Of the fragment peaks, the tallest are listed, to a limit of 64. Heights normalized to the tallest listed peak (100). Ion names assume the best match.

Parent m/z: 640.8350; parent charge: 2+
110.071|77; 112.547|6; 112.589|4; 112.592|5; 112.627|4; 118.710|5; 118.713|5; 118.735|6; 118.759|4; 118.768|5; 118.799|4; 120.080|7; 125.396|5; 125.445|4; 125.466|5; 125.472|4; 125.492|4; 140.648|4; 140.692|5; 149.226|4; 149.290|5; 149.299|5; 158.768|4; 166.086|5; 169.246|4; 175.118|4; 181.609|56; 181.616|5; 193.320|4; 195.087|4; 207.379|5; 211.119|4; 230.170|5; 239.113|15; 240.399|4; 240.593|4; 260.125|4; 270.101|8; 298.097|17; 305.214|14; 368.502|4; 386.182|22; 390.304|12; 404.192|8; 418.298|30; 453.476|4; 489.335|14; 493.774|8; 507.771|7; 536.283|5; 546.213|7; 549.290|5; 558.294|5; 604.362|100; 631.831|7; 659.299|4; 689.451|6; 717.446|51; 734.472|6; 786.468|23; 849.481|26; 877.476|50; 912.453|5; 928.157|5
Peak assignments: 166.086: y1 | 404.192: y3 | 418.298: b1 | 489.335: b2 | 604.362: b3 | 717.446: b4 | 877.476: b5 | 507.771: b6++ | 558.294: b7++ | 386.182: y3-H2O | 546.213: y4-H2O | 659.299: y5-H2O | 549.290: b7-H2O++ | 390.304: a1 | 689.451: a4 | 849.481: a5 | 631.831: precursor-H2O++ | 211.119: int(HT-CO) | 239.113: int(HT) | 270.101: int(C[Carbamidomethyl]H-CO) | 298.097: int(C[Carbamidomethyl]H) | 110.071: imm(H) | 120.080: imm(F) | 305.214: cleaved tag
Plausible peptides:
1. [TMTpro]-IADLC[Carbamidomethyl]HTF - high
Modifications: a TMTpro tag on the N-terminus and carbamidomethylation on C5 | Formula: C51[13C]7H90N12[15N]2O16S | Mass error: -0.1 ppm | Intensity explained: 66% | Protein match: Translation initiation factor eIF2B subunit alpha (EIF2B1, Q14232) | Protein positions: 111-118 | Peptide ends: one end was not made by the enzyme | Stretches of unproven order: none

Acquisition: Sampled organism(s): Homo sapiens. Conditions of this sample: material: Merkel cell carcinoma cells. The digest was prepared with trypsin. Recorded with HCD fragmentation (instrument: Orbitrap Eclipse).